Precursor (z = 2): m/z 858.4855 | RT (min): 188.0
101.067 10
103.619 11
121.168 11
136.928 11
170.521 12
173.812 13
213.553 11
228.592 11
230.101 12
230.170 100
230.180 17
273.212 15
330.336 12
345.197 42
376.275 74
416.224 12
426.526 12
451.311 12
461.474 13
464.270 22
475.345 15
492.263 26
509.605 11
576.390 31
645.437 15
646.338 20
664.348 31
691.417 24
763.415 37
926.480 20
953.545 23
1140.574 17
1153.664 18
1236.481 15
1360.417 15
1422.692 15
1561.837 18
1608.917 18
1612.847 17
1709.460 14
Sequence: (tmt)-DFATVYVDTVK(tmt)
Confidence: high, 99%
PTMs: a TMT 6/10/11-plex tag on the N-terminus and a TMT 6/10/11-plex tag on K11; Elemental formula: C74[13C]8H128N14[15N]2O23; Calculated monoisotopic mass: 1714.9547 Da; Precursor mass error: +1.0 ppm; Cleavages seen: 10 of 10; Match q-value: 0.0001; Neutral mass: 1714.956 Da; Order not fixed by the main ion series: none
Identified fragments:
ion	m/z
whole tag	230.170
y1	376.275
b1	345.197
b5	763.415
b4	664.348
y3	576.390
b2	492.263
y4	691.417
y6	953.545
a2	464.270
b6	926.480
b4-H2O	646.338
y8	1153.664
b8	1140.574
y2	475.345

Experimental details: Species sampled: Oryctolagus cuniculus. Conditions of this sample: strain: New Zealand White; material: left ventricular myocardium; tmt channels: daunorubicin-treated and saline control, 3 animals each. The sample was digested using trypsin. Instrument: Q Exactive; fragmentation: HCD.